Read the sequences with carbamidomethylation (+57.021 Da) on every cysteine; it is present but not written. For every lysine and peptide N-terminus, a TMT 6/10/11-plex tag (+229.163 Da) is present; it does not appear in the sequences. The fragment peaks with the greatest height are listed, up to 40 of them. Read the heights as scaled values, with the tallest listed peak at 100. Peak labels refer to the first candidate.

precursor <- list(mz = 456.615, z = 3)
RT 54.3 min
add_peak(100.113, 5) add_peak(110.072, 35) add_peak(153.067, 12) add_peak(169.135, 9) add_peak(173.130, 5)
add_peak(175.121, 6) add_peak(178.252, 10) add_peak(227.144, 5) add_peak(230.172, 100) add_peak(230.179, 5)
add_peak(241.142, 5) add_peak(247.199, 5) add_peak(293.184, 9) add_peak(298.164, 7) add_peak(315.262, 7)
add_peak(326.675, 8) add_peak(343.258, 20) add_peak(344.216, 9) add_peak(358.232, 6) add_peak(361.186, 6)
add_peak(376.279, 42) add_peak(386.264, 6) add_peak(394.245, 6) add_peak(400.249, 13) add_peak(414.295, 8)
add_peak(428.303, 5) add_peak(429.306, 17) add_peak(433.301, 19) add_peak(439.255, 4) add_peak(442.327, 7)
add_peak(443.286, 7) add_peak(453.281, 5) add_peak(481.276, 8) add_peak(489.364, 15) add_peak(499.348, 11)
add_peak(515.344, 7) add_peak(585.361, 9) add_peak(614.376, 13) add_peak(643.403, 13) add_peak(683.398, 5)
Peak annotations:
  376.28 y1
  489.36 y2
  344.22 b1
  481.28 b2
  241.14 b2^2
  298.16 b3^2
  326.68 b4^2
  453.28 a2
  110.07 immonium H
  230.17 whole tag
Best hit: NHNGNLIK
Match probability: 99%
Modified residues: only the fixed ones; Formula: C54[13C]8H104N16[15N]2O16; Monoisotopic mass: 1366.8087 Da; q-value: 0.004; Source protein: Peptidase M29 aminopeptidase II (Dhaf_2902, B8FYK2); Species: Desulfitobacterium hafniense; Observed mass: 1366.823 Da; Termini: one end was not made by the enzyme

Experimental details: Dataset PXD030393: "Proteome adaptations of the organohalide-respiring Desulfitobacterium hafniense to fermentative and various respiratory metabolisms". The sample derives from Desulfitobacterium hafniense DCB-2. Conditions of this sample: strain: DCB-2; material: cells; extract: OFF-Gel peptide fraction; fraction: 12. The proteins had been digested by trypsin. Instrument used: Orbitrap Fusion Lumos. Fragmentation used: HCD.